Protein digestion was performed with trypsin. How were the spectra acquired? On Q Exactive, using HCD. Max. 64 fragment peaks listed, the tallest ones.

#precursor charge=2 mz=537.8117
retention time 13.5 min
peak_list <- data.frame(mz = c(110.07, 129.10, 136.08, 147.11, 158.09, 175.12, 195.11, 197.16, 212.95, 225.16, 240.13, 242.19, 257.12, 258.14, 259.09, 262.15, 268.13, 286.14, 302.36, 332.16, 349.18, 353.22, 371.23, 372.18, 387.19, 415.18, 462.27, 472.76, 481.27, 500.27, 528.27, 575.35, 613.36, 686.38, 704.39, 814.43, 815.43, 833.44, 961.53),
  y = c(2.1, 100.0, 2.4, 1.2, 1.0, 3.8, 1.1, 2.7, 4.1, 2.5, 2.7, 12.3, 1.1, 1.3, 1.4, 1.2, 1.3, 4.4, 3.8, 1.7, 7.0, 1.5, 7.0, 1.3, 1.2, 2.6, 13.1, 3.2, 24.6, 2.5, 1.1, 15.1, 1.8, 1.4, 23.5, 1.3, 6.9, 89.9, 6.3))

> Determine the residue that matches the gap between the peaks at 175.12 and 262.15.
A gap of 87.03 fits serine (S), residue mass 87.03.

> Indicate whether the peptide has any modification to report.
None.

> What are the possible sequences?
{"IKEEIISSR": "very strong"}

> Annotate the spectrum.
158.09,y1-NH3
175.12,y1
225.16,b2-NH3
240.13,KE-H2O internal
242.19,b2
258.14,KE internal
259.09,EE internal
262.15,y2
332.16,y3-NH3
349.18,y3
353.22,b3-H2O
371.23,b3
372.18,EEI internal
387.19,KEE internal
462.27,y4
472.76,y8-NH3²⁺
481.27,y8²⁺
500.27,b4
575.35,y5
613.36,b5
686.38,y6-H2O
704.39,y6
815.43,y7-H2O
833.44,y7
961.53,y8